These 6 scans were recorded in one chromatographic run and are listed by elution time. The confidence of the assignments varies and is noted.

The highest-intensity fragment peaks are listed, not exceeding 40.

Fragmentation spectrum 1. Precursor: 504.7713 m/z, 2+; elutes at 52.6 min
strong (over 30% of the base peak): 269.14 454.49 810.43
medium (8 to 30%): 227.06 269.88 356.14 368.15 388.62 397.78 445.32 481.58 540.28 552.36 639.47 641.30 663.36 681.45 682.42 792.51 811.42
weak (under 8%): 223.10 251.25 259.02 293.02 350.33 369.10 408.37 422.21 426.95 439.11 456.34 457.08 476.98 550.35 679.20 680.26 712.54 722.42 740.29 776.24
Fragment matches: 269.14 y2, 368.15 y3, 552.36 y5, 681.45 y6, 810.43 y7, 454.49 y8^2+, 457.08 b4, 641.30 b6, 740.29 b7, 663.36 y6-H2O, 792.51 y7-H2O, 445.32 y8-H2O^2+, 439.11 b4-H2O, 722.42 b7-H2O, 811.42 y7 iso1
ID: TPEEALVHI
Confidence: 0.99
Precursor mass error: -0.7 ppm; Measured neutral mass: 1007.528 Da

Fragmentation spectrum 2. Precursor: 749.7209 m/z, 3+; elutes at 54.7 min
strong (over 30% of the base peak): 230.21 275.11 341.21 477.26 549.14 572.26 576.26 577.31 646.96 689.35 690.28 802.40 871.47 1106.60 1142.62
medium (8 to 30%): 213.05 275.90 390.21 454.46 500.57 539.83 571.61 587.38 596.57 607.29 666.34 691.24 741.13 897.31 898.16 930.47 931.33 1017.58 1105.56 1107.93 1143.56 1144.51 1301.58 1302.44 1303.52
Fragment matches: 275.11 y3, 390.21 y4, 477.26 y5, 576.26 y6, 689.35 y7, 802.40 y8, 930.47 y9, 1142.62 y11, 572.26 y11^2+, 607.29 y12^2+, 871.47 b8, 1105.56 b10, 1017.58 b9-NH3, 690.28 y7 iso1, 1143.56 y11 iso1
ID: LKEENGLSYAPDQILVSN[Deamidated]GAK
Confidence: 0.95
Precursor mass error: -1.0 ppm; Measured neutral mass: 2246.141 Da

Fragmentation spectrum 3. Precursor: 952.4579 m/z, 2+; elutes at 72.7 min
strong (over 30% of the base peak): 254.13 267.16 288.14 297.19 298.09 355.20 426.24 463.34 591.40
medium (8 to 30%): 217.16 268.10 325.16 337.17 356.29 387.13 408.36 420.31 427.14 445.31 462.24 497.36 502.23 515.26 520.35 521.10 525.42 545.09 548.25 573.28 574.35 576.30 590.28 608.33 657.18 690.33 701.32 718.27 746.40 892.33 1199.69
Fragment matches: 267.16 y2, 463.34 y4, 520.35 y5, 591.40 y6, 690.33 y7, 387.13 b4, 545.09 b6, 445.31 y4-H2O, 502.23 y5-H2O, 573.28 y6-H2O, 701.32 b8-H2O
ID: AVSEASSSFGAGYVAGPVTF
Confidence: 0.90
Precursor mass error: +0.7 ppm; Measured neutral mass: 1902.901 Da

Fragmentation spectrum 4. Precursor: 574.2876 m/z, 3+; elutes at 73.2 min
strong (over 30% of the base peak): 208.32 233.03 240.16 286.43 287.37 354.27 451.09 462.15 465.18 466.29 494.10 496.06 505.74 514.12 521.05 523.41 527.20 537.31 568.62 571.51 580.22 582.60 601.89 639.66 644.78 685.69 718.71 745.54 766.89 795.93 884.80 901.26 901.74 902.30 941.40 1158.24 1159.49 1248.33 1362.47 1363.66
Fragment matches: no ion series assigned
ID: unassigned
Measured neutral mass: 1719.841 Da

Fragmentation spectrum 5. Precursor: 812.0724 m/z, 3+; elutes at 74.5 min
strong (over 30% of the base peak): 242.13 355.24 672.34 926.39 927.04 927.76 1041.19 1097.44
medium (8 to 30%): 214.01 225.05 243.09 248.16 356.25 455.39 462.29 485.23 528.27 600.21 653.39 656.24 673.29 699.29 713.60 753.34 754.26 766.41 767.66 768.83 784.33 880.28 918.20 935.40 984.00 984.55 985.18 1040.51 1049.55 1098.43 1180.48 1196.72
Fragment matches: 248.16 y2, 462.29 y4, 672.34 y6, 1049.55 y9, 1196.72 y10, 926.39 y16^2+, 984.00 y17^2+, 1040.51 y18^2+, 1097.44 y19^2+, 242.13 b2, 355.24 b3, 225.05 b2-NH3, 214.01 a2, 356.25 b3 iso1
ID: IQIIDPADEDKFDFDPLDVTK
Confidence: 0.90
Precursor mass error: +0.1 ppm; Measured neutral mass: 2433.195 Da

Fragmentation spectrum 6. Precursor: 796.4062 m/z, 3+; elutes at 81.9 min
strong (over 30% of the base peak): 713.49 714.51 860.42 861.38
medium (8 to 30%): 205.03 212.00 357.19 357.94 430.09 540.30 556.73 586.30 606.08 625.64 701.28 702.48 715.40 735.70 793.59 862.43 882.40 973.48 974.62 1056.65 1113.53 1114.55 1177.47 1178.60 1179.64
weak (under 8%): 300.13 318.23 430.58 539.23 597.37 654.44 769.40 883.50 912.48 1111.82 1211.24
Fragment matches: 430.09 y4, 713.49 y7, 357.19 y7^2+, 860.42 y8, 430.58 y8^2+, 973.48 y9, 1177.47 y11, 606.08 b11^2+, 539.23 b5-H2O, 540.30 b5-NH3, 882.40 b8-H2O, 714.51 y7 iso1, 861.38 y8 iso1, 974.62 y9 iso1, 1178.60 y11 iso1
ID: QAPFLLDDPNVGM[Oxidation]LFPADAIAR
Confidence: 0.70
Other contenders: QAPFLLDDPNVGM[Oxidation]IFPADAIAR (0.20)
Measured neutral mass: 2386.197 Da

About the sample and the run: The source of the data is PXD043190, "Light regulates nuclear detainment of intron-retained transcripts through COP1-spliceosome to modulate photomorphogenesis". Species sampled: Arabidopsis thaliana. The sample: genotype: DCS6 overexpression (YFP tag); treatment: immunoprecipitation bait DCS6 (YFP tag). Digestion of the proteins employed trypsin. Tandem mass spectra were obtained on Orbitrap Fusion by means of HCD fragmentation. Expect fragment mass errors of up to 0.5 m/z.